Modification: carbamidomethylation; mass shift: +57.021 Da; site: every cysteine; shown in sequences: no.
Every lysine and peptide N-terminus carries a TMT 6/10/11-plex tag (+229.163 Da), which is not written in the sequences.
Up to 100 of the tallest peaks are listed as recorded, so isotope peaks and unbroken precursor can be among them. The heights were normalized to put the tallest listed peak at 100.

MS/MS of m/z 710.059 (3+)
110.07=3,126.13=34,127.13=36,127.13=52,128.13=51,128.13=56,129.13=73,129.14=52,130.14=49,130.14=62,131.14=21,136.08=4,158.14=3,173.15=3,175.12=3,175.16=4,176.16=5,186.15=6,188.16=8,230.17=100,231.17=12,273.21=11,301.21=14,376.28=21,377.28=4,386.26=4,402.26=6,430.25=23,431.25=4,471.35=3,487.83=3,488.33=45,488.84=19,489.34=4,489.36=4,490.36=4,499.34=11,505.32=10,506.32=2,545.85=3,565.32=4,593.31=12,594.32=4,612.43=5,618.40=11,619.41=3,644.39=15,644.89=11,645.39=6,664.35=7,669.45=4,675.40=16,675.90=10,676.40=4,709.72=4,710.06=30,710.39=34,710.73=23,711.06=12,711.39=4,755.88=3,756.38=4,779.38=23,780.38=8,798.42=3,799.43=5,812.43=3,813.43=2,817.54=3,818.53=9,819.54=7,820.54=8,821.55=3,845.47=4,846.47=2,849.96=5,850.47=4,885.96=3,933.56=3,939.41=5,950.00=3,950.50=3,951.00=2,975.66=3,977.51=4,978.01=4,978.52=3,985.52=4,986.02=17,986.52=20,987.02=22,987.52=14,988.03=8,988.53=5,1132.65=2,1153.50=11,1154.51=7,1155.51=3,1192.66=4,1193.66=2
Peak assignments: y1 at 376.28; y2 at 505.32; y3 at 618.40; y4 at 975.66; y4^2 at 488.33; y5^2 at 545.85; y7^2 at 675.40; y10^2 at 849.96; b1 at 301.21; b2 at 430.25; b3 at 593.31; b4 at 664.35; b5 at 779.38; b6 at 939.41; b8 at 1153.50; b9^2 at 755.88; b10^2 at 812.43; a1 at 273.21; a2 at 402.26; a3 at 565.32; p^3 at 710.06; internal KL at 471.35; immonium Y at 136.08; tag ion at 230.17; reporter ion at 126.13; reporter ion at 127.13; reporter ion at 127.13; reporter ion at 128.13; reporter ion at 128.13; reporter ion at 129.13; reporter ion at 129.14; reporter ion at 130.14; reporter ion at 130.14; reporter ion at 131.14; tag ion+i at 231.17; y1+i at 377.28; b2+i at 431.25; y4^2+i at 488.84; y4^2+2i at 489.34; y2+i at 506.32; b3+i at 594.32; y3+i at 619.41; y7^2+i at 675.90; y7^2+2i at 676.40; p^3+i at 710.39; p^3+2i at 710.73; p^3+3i at 711.06; b9^2+i at 756.38; b5+i at 780.38; y10^2+i at 850.47; b8+i at 1154.51; b8+2i at 1155.51
Rank 1: AEYADCVDKLEK
Match confidence: 0.99
Modifications: only the fixed ones
Elemental formula: C85[13C]12H157N18[15N]3O29S
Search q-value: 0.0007
Source protein: Nucleoporin NUP188 (Nup188, Q6ZQH8)
Taxon: Mus musculus

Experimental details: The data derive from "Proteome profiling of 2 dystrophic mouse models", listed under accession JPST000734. Organism of origin: Mus musculus. Conditions of this sample: strain: C57BL/6 background; material: tibialis anterior muscle; health: mixed: healthy and Duchenne muscular dystrophy models; multiplexed genotypes: wild type, mdx, mdx52 (3 mice each); fraction: IEF fraction 39. The proteins were cleaved with trypsin. Acquisition: HCD on Q Exactive.